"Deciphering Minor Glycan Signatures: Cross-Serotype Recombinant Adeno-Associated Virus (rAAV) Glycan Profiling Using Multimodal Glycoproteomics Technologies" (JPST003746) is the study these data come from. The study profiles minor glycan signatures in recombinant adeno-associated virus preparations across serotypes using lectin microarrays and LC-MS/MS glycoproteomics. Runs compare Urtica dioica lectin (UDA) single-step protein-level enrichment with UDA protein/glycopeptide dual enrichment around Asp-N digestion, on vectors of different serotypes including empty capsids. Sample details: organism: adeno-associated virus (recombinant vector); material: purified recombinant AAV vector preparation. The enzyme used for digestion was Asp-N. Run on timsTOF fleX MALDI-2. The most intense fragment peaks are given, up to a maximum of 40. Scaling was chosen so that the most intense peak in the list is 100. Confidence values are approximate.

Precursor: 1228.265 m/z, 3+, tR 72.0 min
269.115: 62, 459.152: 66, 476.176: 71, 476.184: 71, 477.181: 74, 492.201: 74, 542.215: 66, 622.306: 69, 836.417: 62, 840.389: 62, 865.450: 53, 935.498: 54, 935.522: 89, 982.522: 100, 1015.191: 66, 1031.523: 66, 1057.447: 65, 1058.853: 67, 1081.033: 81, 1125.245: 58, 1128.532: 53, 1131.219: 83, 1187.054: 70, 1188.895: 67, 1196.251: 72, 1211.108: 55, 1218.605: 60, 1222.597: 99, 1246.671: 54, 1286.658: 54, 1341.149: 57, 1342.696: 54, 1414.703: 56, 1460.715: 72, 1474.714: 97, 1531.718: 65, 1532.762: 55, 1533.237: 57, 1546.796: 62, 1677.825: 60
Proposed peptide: DNVM(ox)ITDEEEIKATNPVATERFGTVAVNLQSSST 0.60
Measured neutral mass: 3681.773 Da
Matched peaks: 622.306 (y6); 982.522 (y19++); 1677.825 (y31++); 476.184 (b4); 492.201 (y5-NH3); 459.152 (b4-NH3); 1222.597 (p-NH3+++)